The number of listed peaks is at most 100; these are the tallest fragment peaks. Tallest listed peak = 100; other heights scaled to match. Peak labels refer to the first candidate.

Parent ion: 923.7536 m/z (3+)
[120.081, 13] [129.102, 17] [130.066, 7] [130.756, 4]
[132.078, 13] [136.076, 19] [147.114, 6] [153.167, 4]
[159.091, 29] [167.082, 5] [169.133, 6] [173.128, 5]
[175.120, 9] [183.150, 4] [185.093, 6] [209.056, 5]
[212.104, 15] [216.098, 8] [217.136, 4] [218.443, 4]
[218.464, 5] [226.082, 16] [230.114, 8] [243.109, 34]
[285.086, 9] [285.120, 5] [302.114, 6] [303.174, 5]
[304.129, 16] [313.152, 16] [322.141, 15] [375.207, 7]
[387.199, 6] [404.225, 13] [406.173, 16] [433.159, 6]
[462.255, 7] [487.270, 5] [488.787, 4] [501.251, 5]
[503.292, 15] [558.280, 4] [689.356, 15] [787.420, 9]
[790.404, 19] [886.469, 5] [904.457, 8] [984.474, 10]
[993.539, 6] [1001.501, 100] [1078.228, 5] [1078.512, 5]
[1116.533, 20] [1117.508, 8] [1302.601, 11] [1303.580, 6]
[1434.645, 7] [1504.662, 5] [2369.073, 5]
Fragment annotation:
175.12,y1 +R
303.17,y2 +Q
404.23,y3 +T
503.29,y4 +V
689.36,y6 +GE
790.40,y7 +T
904.46,y8 +N
1001.50,y9 +P
501.25,y9^2
1116.53,y10 +D
1302.60,y11 +W
1504.66,y13 +AM
243.11,b2 +NQ
406.17,b3 +Y
387.20,y3-NH3
984.47,y9-NH3
226.08,b2-NH3
212.10,int(PN)
216.10,int(NT)
230.11,int(TQ)
302.11,int(WD)
313.15,int(PNT)
136.08,immonium Y
159.09,immonium W
Candidate peptides: {"NQYGGTSGGLTQTAMWDPNTGEVTQR": 0.99}
Chemical formula: C115H177N35O43S; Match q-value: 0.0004; Residues the ladder does not order: N1-Q2, G4-T13, A14-M15, G21-E22

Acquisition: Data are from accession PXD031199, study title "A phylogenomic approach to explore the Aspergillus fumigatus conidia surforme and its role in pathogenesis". The sample: material: conidial surface peptides (trypsin shaving); medium: potato dextrose agar. Peptides were generated by digestion with trypsin. Recorded on Q Exactive HF.